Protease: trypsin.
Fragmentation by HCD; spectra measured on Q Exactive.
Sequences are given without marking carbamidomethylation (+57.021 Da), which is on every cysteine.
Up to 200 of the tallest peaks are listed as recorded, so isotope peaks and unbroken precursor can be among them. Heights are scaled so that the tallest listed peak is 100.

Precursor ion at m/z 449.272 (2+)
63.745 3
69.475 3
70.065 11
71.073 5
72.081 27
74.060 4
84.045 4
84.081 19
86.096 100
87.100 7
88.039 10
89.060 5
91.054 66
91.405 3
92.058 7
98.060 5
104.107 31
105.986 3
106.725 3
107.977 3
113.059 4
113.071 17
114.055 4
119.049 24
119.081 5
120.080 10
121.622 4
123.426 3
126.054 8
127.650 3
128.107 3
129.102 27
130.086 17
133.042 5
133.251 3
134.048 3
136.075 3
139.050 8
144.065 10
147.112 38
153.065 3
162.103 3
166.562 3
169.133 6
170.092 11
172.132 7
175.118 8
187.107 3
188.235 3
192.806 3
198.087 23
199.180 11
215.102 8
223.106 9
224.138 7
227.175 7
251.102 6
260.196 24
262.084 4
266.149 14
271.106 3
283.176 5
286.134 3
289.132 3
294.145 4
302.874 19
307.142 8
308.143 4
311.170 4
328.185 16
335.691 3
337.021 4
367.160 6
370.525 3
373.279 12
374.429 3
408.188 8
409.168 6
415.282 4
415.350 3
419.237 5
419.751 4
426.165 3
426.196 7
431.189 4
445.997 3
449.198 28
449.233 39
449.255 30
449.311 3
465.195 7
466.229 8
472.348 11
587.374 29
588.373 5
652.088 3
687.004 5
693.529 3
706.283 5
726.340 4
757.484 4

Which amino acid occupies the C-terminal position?
The residue is lysine (K).

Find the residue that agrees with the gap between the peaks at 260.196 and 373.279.
Measured gap 113.083 versus residue mass 113.084: a match to leucine or isoleucine (L/I).

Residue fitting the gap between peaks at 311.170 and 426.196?
Measured gap 115.026 versus residue mass 115.027: a match to aspartate (D).

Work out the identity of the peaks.
86.096 is Imm-L/I | 147.112 is y1 | 587.374 is y5 | 72.081 is Imm-V | 129.102 is y1-H2O | 260.196 is y2 | 198.087 is b2 | 84.081 is Imm-K-NH3 | 113.071 is a1 | 130.086 is y1-NH3 | 328.185 is int(LDV) | 373.279 is y3 | 170.092 is a2 | 472.348 is y4 | 88.039 is Imm-D | 408.188 is b4-H2O | 87.100 is Imm-L/I M+1 | 426.196 is b4 | 409.168 is b4-NH3 | 283.176 is a3 | 588.373 is y5 M+1 | 311.170 is b3 | 757.484 is y7 | 294.145 is b3-NH3

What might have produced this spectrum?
{"(+26.02)-NGLDVLLK": "good"}